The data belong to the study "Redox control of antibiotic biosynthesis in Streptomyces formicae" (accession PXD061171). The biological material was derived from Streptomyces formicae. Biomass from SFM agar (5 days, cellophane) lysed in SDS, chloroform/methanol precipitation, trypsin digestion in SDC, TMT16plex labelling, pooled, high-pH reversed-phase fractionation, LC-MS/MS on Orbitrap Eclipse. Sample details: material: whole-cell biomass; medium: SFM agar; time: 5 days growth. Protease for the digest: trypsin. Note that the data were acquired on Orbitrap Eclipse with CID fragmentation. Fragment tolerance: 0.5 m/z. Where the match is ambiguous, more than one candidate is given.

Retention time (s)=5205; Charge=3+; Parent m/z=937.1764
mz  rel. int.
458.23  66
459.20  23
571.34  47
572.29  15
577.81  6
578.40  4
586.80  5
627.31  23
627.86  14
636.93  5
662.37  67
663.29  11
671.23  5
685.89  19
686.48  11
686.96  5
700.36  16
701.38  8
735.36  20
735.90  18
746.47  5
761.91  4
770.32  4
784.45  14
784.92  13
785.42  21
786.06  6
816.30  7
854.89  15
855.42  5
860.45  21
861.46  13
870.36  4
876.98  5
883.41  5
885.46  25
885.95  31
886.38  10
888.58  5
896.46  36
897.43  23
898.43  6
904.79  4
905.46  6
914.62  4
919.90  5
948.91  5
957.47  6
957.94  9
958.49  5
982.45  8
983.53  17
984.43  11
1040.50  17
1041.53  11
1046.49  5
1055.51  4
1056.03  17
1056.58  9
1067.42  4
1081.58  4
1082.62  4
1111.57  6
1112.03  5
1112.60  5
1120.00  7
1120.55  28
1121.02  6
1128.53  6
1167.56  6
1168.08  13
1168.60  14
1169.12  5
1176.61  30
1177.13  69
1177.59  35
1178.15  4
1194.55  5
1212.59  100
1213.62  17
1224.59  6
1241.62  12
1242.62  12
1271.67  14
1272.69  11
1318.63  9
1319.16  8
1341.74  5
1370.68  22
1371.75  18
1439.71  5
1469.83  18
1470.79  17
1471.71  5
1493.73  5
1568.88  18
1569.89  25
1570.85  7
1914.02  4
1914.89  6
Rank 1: (+304.21)-AVAEANPNTVVVVNSGSPVELPWR 99%
Modifications: a TMTpro tag on the N-terminus
Molecular formula: C119[13C]7H202N32[15N]2O38
Backbone bonds with an ion: 15 of 23
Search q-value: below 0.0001
Protein match: Beta-glucosidase (KY5_2472c, A0A291Q6S7)
Protein positions: 598-621
Species: Streptomyces formicae
Precursor neutral mass: 2808.507 Da
Order taken from the database: A1-V2, A3-A5, N8-V10, N14-S15, P18-V19, P22-W23
Peak annotations: [(1177.13, "b_21(2+)"), (458.23, "y_3"), (571.34, "y_4"), (896.46, "y_7"), (885.95, "b_15(2+)"), (1120.55, "b_20(2+)"), (897.43, "y_7+i"), (459.20, "y_3+i"), (1370.68, "b_11"), (785.42, "b_13(2+)"), (860.45, "b_6"), (735.36, "b_12(2+)"), (685.89, "b_11(2+)"), (1469.83, "b_12"), (1371.75, "b_11+i"), (1568.88, "b_13"), (1470.79, "b_12+i"), (1040.50, "y_9"), (1056.03, "b_19(2+)"), (983.53, "y_8"), (700.36, "y_5"), (572.29, "y_4+i"), (1271.67, "b_10"), (1168.60, "y_22(2+)"), (861.46, "b_6+i"), (1241.62, "y_11"), (1242.62, "y_11+i"), (1272.69, "b_10+i"), (1041.53, "y_9+i"), (984.43, "y_8+i"), (1318.63, "b_23(2+)"), (957.94, "b_17(2+)"), (701.38, "y_5+i"), (957.47, "b_7"), (1224.59, "y_11-NH3"), (1914.89, "b_17+i"), (1439.71, "y_13"), (746.47, "b_5"), (1914.02, "b_17")]